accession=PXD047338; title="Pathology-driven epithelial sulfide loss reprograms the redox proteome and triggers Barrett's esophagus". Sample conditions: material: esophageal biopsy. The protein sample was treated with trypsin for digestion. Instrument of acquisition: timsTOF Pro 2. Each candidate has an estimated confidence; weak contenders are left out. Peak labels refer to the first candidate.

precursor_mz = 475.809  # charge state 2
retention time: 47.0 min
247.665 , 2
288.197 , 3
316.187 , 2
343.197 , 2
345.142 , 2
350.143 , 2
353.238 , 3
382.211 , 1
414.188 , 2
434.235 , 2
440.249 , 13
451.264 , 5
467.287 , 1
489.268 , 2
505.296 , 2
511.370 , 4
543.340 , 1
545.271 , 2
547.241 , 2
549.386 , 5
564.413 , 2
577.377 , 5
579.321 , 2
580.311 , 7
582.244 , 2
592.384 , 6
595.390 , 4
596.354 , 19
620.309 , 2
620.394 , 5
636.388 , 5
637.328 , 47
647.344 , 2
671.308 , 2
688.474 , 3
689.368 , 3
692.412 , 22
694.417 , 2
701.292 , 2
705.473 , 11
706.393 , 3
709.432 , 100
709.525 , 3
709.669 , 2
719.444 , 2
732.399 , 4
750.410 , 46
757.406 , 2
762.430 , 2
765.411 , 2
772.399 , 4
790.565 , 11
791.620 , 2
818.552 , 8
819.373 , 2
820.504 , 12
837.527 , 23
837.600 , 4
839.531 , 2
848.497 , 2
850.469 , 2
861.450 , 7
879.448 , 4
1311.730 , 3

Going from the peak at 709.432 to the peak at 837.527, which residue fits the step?
A gap of 128.095 fits lysine (K), residue mass 128.095.

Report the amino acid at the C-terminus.
Asparagine (N)

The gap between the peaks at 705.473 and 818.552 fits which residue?
The spacing comes out at 113.079. That corresponds to leucine or isoleucine (L/I), residue mass 113.084.

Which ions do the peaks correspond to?
y3+ +PLN	343.197
y4+ +P	440.249
y5+ +R	596.354
y6+ +L	709.432
y7+ +K	837.527
b4+	511.370
b6+ +PP	705.473
b6++	353.238
b7+ +L	818.552
y5-NH3+	579.321
y6-NH3+	692.412
y7-NH3+	820.504
a7+	790.565

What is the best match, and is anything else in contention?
{"LKLRPPLN": "confident"}

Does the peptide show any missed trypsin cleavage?
Number missed: 1, directly after K2.